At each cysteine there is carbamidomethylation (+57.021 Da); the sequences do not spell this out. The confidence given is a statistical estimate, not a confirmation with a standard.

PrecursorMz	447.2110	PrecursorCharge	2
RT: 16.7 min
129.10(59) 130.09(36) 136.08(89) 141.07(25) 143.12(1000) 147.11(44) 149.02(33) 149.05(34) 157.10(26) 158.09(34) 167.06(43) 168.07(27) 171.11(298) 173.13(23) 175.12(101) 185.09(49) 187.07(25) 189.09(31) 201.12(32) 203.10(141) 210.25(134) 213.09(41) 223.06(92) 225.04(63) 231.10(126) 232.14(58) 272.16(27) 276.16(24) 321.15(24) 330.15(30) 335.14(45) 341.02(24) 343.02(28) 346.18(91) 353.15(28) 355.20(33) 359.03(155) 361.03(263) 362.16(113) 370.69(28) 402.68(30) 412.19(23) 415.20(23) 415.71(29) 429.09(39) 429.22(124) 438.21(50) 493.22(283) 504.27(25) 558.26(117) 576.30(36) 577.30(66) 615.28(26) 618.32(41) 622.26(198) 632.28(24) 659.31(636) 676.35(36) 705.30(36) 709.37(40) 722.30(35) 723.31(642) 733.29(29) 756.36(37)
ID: AVTEM[Oxidation]NGR
Posterior probability: 99%
Could also be: none
Theoretical neutral mass: 892.4073 Da
Observed mass: 892.407 Da
Stretches of unproven order: A1-V2
Fragment ions: 175.12 y1 +R; 232.14 y2 +G; 346.18 y3 +N; 493.22 y4 +M[Oxidation]; 622.26 y5 +E; 723.31 y6 +T; 362.16 y6 2+; 171.11 b2 +AV; 272.16 b3 +T; 158.09 y1-NH3; 429.22 y4-CH4SO; 558.26 y5-CH4SO; 659.31 y6-CH4SO; 705.30 y6-H2O; 353.15 y6-H2O 2+; 143.12 a2; 438.21 p-H2O 2+; 173.13 internal VT-CO; 201.12 internal VT; 203.10 internal TE-CO; 213.09 internal TE-H2O; 231.10 internal TE

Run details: Sample source (organism): Homo sapiens. The peptides come from proteins digested with trypsin. Spectra were recorded on LTQ Orbitrap using HCD fragmentation.